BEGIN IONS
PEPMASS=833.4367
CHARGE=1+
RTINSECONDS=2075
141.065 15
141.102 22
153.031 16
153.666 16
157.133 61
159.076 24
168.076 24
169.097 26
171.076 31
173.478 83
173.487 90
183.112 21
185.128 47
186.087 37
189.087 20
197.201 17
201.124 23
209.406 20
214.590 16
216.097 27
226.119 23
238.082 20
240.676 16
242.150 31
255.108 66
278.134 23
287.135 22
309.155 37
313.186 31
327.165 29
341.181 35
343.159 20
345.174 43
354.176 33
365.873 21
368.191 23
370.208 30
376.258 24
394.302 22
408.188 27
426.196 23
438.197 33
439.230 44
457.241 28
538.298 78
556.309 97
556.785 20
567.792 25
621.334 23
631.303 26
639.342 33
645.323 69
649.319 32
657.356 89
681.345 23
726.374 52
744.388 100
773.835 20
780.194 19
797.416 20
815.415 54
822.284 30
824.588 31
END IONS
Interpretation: ALQGSVTSA
Confidence: 99%
Mods: none
Elemental formula: C34H60N10O14
Monoisotopic mass: 832.4290 Da
Precursor mass error: +0.5 ppm
Matched intensity: 41%
Organism: Homo sapiens
Observed mass: 832.429 Da
Residues whose order the peaks leave open: A1-L2
Explained peaks:
* 744.388 = b8+
* 556.309 = b6+
* 657.356 = b7+
* 538.298 = b6-H2O+
* 157.133 = a2+
* 815.415 = precursor-H2O+
* 726.374 = b8-H2O+
* 185.128 = b2+
* 439.230 = b5-H2O+
* 345.174 = internal-GSVT
* 639.342 = b7-H2O+
* 649.319 = y7+
* 313.186 = b3+
* 370.208 = b4+
* 457.241 = b5+
* 631.303 = y7-H2O+
* 159.076 = y2-H2O+
* 278.134 = y3+

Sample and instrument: The sample originates from Homo sapiens. Experimental condition: run type: fraction series; strain: SK-N-MC expressing HLA-A*02:01; material: cells; health: Ewing sarcoma; treatment: interferon gamma; dose: 100 IU/mL; time: 24 h; extract: HLA class I peptides (bb7.2 immunoprecipitation); fraction: 9. The samples were not digested with a protease. The mass spectrometer used was Orbitrap Fusion, with HCD as the fragmentation method.